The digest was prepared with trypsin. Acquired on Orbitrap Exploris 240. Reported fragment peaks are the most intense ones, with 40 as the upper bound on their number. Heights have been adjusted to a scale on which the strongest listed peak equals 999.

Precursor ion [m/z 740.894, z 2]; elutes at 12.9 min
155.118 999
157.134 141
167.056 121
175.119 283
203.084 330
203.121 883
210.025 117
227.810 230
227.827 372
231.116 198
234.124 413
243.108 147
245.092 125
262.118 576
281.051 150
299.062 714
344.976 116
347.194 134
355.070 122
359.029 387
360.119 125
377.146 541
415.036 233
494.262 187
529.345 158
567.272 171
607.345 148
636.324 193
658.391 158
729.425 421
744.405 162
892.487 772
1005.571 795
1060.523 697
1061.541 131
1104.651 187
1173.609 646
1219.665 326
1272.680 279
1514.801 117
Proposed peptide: NFDVLYAEAVALR, secure, 99%
Calculated monoisotopic mass: 1479.7722 Da
Share of listed intensity explained: 38%
Precursor neutral mass: 1479.773 Da
Residues whose order the peaks leave open: N1-F2, A9-L12
What each peak is:
175.119  y1
529.345  y5
658.391  y6
729.425  y7
892.487  y8
1005.571  y9
1104.651  y10
1219.665  y11
262.118  b2
377.146  b3
245.092  b2-NH3
360.119  b3-NH3
234.124  a2